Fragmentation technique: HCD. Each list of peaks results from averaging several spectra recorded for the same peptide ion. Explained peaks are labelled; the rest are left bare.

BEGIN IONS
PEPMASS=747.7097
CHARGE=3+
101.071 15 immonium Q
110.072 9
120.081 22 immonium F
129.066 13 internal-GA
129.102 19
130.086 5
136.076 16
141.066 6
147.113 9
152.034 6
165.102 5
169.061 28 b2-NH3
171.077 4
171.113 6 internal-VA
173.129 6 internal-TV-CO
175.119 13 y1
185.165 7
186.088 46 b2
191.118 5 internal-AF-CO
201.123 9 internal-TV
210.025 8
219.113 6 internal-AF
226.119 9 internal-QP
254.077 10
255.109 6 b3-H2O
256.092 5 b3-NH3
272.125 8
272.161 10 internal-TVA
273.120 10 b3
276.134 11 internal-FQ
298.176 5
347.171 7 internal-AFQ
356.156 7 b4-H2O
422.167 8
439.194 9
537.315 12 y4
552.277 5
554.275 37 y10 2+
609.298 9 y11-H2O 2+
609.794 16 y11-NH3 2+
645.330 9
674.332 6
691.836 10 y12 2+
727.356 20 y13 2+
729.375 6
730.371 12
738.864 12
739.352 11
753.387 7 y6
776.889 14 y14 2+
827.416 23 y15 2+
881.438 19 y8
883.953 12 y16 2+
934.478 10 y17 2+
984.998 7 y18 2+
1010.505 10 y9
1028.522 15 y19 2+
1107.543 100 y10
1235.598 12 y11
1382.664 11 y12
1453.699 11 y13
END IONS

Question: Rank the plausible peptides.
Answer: GQSTTLTVAFQPEGATDKSFR
P(correct): 99%

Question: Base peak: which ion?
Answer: The peak at m/z 1107.543 is assigned to y10, which represents the last 10 residues (PEGATDKSFR), charge 1+.

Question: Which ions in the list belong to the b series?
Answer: b2 and b3.